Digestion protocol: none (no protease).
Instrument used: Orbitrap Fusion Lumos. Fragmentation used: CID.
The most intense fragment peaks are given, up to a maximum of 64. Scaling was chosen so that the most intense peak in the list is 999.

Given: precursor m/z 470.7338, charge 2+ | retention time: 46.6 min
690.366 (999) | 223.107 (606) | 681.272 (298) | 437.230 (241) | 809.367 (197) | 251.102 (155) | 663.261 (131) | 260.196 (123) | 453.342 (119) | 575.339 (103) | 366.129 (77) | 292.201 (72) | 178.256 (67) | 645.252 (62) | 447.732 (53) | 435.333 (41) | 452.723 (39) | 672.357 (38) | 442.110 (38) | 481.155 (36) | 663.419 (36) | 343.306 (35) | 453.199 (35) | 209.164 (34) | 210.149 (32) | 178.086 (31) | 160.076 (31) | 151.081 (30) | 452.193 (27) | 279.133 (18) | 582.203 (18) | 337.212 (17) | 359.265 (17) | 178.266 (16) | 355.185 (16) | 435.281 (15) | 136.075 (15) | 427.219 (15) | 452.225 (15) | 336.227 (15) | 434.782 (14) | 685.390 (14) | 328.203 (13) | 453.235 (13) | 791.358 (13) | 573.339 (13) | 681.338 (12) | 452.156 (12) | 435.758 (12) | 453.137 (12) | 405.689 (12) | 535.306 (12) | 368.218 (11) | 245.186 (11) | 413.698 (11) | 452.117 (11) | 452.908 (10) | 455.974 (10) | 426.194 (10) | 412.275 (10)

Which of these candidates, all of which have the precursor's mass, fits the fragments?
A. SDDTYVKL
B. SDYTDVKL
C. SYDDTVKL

C fits best.

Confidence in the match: high
Annotation: 260.196 -> y2 | 359.265 -> y3 | 575.339 -> y5 | 690.366 -> y6 | 427.219 -> y7^2 | 251.102 -> b2 | 366.129 -> b3 | 481.155 -> b4 | 582.203 -> b5 | 681.272 -> b6 | 809.367 -> b7 | 672.357 -> y6-H2O | 663.261 -> b6-H2O | 791.358 -> b7-H2O | 223.107 -> a2 | 136.075 -> Y immonium